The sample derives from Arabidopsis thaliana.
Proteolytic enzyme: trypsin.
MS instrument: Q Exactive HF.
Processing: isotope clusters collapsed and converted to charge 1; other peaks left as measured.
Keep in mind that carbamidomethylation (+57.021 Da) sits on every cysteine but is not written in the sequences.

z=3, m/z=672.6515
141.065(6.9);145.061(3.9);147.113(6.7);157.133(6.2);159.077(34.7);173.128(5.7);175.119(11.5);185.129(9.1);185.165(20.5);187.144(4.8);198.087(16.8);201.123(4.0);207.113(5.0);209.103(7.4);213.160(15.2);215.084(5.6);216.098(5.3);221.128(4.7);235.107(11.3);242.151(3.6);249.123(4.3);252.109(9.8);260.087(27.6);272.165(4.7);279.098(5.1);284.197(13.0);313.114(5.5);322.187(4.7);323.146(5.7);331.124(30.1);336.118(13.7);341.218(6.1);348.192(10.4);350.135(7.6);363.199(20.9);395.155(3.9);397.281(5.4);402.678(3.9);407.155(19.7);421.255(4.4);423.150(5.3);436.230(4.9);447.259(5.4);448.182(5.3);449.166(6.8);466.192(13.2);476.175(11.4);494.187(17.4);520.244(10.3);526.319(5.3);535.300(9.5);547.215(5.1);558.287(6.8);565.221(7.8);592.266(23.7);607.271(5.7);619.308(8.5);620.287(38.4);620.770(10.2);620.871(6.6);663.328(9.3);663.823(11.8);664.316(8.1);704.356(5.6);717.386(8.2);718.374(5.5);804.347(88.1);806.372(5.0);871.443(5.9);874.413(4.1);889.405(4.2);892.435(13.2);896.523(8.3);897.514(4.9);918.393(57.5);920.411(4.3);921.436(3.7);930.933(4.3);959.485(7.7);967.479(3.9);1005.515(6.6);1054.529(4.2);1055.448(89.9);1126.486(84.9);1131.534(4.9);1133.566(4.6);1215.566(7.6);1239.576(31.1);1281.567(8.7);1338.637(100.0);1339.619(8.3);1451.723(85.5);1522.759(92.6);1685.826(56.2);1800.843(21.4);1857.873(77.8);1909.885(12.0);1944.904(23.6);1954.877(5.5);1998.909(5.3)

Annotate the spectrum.
mz,ion
175.119,y1
363.199,y3
592.266,y5
804.347,y7
402.678,y7 2+
918.393,y8
1055.448,y9
1126.486,y10
1239.576,y11
620.287,y11 2+
1338.637,y12
1451.723,y13
1522.759,y14
1685.826,y15
1800.843,y16
1857.873,y17
1944.904,y18
159.077,b2
216.098,b3
331.124,b4
494.187,b5
565.221,b6
141.065,b2-H2O
198.087,b3-H2O
313.114,b4-H2O
476.175,b5-H2O
547.215,b6-H2O
466.192,a5
145.061,SG internal
157.133,AI-CO internal
185.129,AI internal
185.165,IV-CO internal
207.113,YA-CO internal
209.103,AH internal
213.160,IV internal
235.107,YA internal
252.109,HN internal
260.087,SGD internal
279.098,DY internal
284.197,AIV internal
322.187,IAH internal
323.146,AHN internal
336.118,GDY internal
348.192,YAI internal
350.135,DYA internal
397.281,AIVI internal
407.155,GDYA internal
421.255,VIAH internal
423.150,SGDY internal
436.230,IAHN internal
447.259,YAIV internal

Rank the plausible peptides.
- ASGDYAIVIAHNPDNDTSR (99%)